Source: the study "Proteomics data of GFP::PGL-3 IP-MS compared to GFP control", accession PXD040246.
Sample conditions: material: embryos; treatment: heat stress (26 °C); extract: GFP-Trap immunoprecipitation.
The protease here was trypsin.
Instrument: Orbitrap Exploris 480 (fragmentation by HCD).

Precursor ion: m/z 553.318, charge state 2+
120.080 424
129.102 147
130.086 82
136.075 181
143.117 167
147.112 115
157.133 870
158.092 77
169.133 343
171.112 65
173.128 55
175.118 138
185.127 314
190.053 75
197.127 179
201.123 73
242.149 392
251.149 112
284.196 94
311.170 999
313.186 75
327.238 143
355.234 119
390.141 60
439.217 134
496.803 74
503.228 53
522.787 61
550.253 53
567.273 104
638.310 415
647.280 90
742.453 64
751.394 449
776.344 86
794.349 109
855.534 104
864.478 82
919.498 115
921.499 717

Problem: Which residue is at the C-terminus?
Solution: K, lysine.

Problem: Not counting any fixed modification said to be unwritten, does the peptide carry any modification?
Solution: No modification to report.

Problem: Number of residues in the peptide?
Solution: Residues: 10.

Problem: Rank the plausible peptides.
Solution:
* ALGLIAQYEK - 99%

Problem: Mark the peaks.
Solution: 147.112 = y_1 | 439.217 = y_3 | 567.273 = y_4 | 638.310 = y_5 | 751.394 = y_6 | 864.478 = y_7 | 921.499 = y_8 | 185.127 = b_2 | 242.149 = b_3 | 355.234 = b_4 | 129.102 = y_1-H2O | 130.086 = y_1-NH3 | 550.253 = y_4-NH3 | 157.133 = a_2 | 327.238 = a_4 | 143.117 = int(LG-CO) | 171.112 = int(LG) | 284.196 = int(LGL) | 313.186 = int(IAQ) | 136.075 = imm. Y

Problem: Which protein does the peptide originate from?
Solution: Transaldolase (tald-1, Q966C7), residues 111 to 120.

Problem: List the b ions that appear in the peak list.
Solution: b2, b3 and b4.

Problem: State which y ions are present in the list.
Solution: y1, y3, y4, y5, y6, y7 and y8.